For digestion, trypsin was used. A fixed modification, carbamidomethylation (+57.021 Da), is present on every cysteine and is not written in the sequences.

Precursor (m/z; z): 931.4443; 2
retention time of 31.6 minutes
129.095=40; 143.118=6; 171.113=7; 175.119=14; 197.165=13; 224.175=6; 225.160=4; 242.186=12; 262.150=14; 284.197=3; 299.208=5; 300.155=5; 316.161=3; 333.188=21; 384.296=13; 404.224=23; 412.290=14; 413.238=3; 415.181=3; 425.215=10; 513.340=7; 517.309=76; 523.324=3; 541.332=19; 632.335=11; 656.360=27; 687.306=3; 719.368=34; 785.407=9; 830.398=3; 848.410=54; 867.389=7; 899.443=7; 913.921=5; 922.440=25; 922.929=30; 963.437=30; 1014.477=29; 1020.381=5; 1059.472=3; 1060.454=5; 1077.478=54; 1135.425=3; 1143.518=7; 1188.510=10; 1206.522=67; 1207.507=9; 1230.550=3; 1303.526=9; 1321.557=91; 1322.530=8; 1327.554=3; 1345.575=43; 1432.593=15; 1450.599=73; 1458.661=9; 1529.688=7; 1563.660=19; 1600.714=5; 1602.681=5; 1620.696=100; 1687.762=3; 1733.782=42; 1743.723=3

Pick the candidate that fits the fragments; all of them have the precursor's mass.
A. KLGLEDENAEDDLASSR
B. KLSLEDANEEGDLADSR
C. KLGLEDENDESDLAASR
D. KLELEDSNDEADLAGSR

It's C: KLGLEDENDESDLAASR. Matched b and y fragment ions: 20 for A, 8 for B, 32 for C and 8 for D.

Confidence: 99%
Fragment assignments:
143.118: internal-LG-CO
171.113: internal-LG
175.119: y1
224.175: b2-H2O
225.160: b2-NH3
242.186: b2
262.150: y2
284.197: internal-LGL
299.208: b3
300.155: internal-GLE
316.161: y3-NH3
333.188: y3
384.296: a4
404.224: y4
412.290: b4
413.238: internal-LGLE
415.181: internal-GLED
513.340: a5
517.309: y5
523.324: b5-H2O
541.332: b5
632.335: y6
656.360: b6
719.368: y7
785.407: b7
830.398: y8-H2O
848.410: y8
867.389: y16++
899.443: b8
922.440: p-H2O++
922.929: p-NH3++
963.437: y9
1014.477: b9
1059.472: y10-H2O
1060.454: y10-NH3
1077.478: y10
1143.518: b10
1188.510: y11-H2O
1206.522: y11
1230.550: b11
1303.526: y12-H2O
1321.557: y12
1327.554: b12-H2O
1345.575: b12
1432.593: y13-H2O
1450.599: y13
1458.661: b13
1529.688: b14
1563.660: y14
1600.714: b15
1602.681: y15-H2O
1620.696: y15
1687.762: b16
1733.782: y16